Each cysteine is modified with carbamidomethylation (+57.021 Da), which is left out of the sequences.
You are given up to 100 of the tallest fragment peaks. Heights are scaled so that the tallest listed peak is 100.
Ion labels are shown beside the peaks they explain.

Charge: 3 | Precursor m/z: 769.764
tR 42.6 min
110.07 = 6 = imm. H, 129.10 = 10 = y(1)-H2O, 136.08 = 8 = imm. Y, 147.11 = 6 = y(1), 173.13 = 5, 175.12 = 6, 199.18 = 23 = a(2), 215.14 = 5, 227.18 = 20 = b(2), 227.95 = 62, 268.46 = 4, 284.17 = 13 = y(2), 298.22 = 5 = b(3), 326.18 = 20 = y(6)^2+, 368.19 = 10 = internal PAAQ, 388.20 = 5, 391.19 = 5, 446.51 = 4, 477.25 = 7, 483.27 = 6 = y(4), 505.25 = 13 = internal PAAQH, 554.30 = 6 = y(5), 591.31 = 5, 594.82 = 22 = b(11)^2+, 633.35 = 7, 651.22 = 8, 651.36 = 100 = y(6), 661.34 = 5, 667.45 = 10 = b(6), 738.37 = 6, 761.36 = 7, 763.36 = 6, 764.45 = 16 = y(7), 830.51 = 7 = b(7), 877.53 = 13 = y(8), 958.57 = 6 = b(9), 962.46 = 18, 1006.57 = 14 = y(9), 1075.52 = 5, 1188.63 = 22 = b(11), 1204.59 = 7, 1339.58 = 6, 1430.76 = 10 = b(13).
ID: IIAQKIYGADDIELLPAAQHK
Confidence: very high
Modified residues: none
Formula: C105H171N27O31
Share of listed intensity explained: 66%
Bonds covered: 14 of 20
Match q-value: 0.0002
Neutral mass: 2306.270 Da
Stretches of unproven order: Q4-I6, G8-A9, A18-Q19

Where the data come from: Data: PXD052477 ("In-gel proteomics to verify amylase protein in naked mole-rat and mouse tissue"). The study's record names Mus musculus and Heterocephalus glaber. The study asks how naked mole-rat hearts handle glycogen under anoxia and whether amylase protein is present in naked mole-rat and mouse organs. Heart, liver and brain homogenates from both species were separated by SDS-PAGE, and bands in the expected amylase size ranges were excised and analysed by proteomics to verify amylase. Protein cleavage by trypsin. Instrument: Orbitrap Exploris 480, HCD.